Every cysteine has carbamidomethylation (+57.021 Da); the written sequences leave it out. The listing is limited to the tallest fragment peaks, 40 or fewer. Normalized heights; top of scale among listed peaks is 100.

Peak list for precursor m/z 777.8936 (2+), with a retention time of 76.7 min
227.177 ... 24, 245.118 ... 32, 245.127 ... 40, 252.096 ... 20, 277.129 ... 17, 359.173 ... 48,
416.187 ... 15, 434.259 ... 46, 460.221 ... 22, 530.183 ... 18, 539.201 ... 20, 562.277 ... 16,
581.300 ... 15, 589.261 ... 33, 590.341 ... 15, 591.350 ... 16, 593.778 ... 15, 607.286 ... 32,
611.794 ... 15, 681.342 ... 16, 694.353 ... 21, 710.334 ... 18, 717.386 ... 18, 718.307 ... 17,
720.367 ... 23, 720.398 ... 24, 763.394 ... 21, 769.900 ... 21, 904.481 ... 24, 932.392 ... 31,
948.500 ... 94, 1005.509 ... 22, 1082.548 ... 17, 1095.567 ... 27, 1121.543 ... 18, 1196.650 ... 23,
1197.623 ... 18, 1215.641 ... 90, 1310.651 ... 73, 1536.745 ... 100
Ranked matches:
1) PFNTFTQEGVTVSK (good, 85%)
Monoisotopic mass: 1553.7726 Da
Share of listed intensity explained: 37%
Bond coverage: 6 of 13
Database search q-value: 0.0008
From protein: Hypothetical lipoprotein (Fjoh_0405, A5FMX3)
Position in protein: 53-66
Protein's organism: Flavobacterium johnsoniae
Peak labels: 245.13 = b2; 359.17 = b3; 434.26 = y4; 460.22 = b4; 590.34 = y6; 607.29 = b5; 720.37 = y13-H2O++; 948.50 = y9; 1095.57 = y10; 1121.54 = b10; 1310.65 = y12

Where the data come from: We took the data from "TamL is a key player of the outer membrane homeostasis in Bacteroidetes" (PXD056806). Source species: Flavobacterium johnsoniae. The sample: medium: CYE medium. Proteolytic enzyme: trypsin. The mass spectrometer used for acquisition was timsTOF Pro.